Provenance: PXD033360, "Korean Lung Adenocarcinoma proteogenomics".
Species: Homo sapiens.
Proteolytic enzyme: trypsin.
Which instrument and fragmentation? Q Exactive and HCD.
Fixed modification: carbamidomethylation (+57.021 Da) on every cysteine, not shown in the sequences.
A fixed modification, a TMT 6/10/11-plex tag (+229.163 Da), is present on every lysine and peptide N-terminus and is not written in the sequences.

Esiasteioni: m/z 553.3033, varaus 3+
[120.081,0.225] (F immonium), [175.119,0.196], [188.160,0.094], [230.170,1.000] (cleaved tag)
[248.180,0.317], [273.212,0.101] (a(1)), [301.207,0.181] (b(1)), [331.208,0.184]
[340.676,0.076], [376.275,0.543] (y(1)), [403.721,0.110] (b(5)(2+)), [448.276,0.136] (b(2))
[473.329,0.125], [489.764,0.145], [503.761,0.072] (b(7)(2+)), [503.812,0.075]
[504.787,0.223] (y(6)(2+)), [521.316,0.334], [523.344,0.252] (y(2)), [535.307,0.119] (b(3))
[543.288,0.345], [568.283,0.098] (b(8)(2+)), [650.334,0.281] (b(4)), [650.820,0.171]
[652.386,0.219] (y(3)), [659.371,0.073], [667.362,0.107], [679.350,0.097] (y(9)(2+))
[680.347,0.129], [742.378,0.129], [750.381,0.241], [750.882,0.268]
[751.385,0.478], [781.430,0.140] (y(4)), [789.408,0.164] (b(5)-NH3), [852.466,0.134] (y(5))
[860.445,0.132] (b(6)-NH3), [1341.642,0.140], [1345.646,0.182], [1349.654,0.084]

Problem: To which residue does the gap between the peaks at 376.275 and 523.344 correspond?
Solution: Gap 147.069: phenylalanine (F), residue mass 147.068.

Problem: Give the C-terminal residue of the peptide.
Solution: Lysine, i.e. K.

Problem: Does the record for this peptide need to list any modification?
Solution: None.

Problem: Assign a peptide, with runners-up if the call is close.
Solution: AFSDRAEEFK, probability 0.99